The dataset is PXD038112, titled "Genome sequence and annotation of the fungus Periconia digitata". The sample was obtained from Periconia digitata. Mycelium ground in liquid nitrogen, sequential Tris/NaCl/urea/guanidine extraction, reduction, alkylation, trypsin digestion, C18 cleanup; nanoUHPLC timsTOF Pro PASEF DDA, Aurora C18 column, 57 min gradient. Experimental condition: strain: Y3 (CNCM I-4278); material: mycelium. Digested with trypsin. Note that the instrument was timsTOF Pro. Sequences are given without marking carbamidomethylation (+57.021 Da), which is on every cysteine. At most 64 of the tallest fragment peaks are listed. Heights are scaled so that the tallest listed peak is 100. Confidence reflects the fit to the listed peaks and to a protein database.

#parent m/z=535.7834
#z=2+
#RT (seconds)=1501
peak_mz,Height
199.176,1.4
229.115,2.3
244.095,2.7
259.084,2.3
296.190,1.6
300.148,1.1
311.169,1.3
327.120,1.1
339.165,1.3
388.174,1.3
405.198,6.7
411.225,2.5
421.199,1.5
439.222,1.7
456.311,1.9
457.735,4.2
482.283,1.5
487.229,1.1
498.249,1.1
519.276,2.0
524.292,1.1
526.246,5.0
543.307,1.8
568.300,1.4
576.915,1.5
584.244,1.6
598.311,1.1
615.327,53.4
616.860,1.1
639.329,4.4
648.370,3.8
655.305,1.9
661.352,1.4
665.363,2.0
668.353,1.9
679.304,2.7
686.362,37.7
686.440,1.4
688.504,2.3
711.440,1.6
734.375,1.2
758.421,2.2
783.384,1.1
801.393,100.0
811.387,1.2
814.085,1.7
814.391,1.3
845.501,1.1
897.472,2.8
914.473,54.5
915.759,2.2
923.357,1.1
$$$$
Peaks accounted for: internal LD = 229.115, y3-NH3 = 388.174, y3 = 405.198, y8++ = 457.735, y5-NH3 = 598.311, y5 = 615.327, b7-H2O = 648.370, y6-H2O = 668.353, y6 = 686.362, y7-H2O = 783.384, y7 = 801.393, y8 = 914.473
Match: GVLDAPLEEK, 99%
Mods: none | Error: -12.4 ppm | Explained intensity: 79% | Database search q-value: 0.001 | Protein: NADH dehydrogenase [ubiquinone] iron-sulfur protein 5 (PDIGIT_LOCUS6102, A0A9W4XPW6) | Protein's organism: Periconia digitata | Observed mass: 1069.552 Da | Specificity: one end was not made by the enzyme | Residues the ladder does not order: G1-V2, P6-L7, E8-K10